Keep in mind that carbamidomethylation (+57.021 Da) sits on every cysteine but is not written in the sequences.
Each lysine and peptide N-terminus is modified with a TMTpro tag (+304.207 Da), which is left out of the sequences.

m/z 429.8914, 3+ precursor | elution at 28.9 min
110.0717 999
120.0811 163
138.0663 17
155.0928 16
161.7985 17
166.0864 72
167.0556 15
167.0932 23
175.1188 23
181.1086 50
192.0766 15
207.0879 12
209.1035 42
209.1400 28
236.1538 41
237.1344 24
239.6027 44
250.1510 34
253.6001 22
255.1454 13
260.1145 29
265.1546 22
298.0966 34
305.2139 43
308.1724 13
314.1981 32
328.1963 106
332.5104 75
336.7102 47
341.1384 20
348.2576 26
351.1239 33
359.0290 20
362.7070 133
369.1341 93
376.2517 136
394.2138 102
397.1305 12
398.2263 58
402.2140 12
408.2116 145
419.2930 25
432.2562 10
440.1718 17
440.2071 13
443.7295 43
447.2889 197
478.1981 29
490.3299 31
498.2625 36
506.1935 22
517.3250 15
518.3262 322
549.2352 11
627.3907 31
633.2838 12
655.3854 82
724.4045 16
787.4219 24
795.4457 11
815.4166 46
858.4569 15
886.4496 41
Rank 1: AAAHCAHVF (very high)
Modifications: only the fixed ones; Formula: C51[13C]7H87N15[15N]2O14S; Matched intensity: 75%; Bond coverage: 8 of 8; Organism: Homo sapiens; Observed mass: 1286.652 Da; Termini: one end was not made by the enzyme
Peaks accounted for: 166.09 (y1 +F), 265.15 (y2 +V), 402.21 (y3 +H), 633.28 (y5 +CA), 376.25 (b1 +A), 447.29 (b2 +A), 518.33 (b3 +A), 655.39 (b4 +H), 328.20 (b4²⁺), 815.42 (b5 +C), 408.21 (b5²⁺), 886.45 (b6 +A), 443.73 (b6²⁺), 348.26 (a1), 419.29 (a2), 490.33 (a3), 627.39 (a4), 787.42 (a5), 858.46 (a6), 181.11 (internal AH-CO), 209.10 (internal AH), 209.14 (internal HV-CO), 237.13 (internal HV), 298.10 (internal HC), 308.17 (internal AHV), 369.13 (internal AHC), 440.17 (internal AAHC), 506.19 (internal HCAH), 110.07 (Imm-H), 120.08 (Imm-F), 305.21 (cleaved tag)

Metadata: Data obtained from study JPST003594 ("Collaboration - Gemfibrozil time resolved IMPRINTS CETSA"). Derived from Homo sapiens. Sample conditions: strain: PC3; fraction: 7. Digestion was done with trypsin. Fragmentation by HCD; spectra measured on Q Exactive.